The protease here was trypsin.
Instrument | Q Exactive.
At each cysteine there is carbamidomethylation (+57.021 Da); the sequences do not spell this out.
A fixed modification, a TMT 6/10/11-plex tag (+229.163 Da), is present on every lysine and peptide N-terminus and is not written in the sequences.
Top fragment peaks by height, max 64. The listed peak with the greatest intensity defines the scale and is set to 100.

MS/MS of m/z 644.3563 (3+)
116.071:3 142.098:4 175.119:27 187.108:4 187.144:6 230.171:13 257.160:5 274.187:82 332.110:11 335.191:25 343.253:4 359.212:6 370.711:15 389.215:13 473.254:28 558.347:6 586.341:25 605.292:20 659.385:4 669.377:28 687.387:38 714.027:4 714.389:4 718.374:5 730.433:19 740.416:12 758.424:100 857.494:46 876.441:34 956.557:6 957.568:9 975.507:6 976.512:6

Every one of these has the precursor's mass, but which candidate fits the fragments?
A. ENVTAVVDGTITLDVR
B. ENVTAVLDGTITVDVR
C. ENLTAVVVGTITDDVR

C - ENLTAVVVGTITDDVR.

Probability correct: 0.99
Identified fragments: [(175.119, "y1"), (230.171, "cleaved tag"), (257.160, "y2-NH3"), (274.187, "y2"), (332.110, "internal TDD"), (359.212, "b1"), (389.215, "y3"), (473.254, "b2"), (558.347, "a3"), (586.341, "b3"), (605.292, "y5"), (669.377, "b4-H2O"), (687.387, "b4"), (718.374, "y6"), (730.433, "a5"), (740.416, "b5-H2O"), (758.424, "b5"), (857.494, "b6"), (876.441, "y8"), (956.557, "b7"), (975.507, "y9"), (976.512, "y9 isotope")]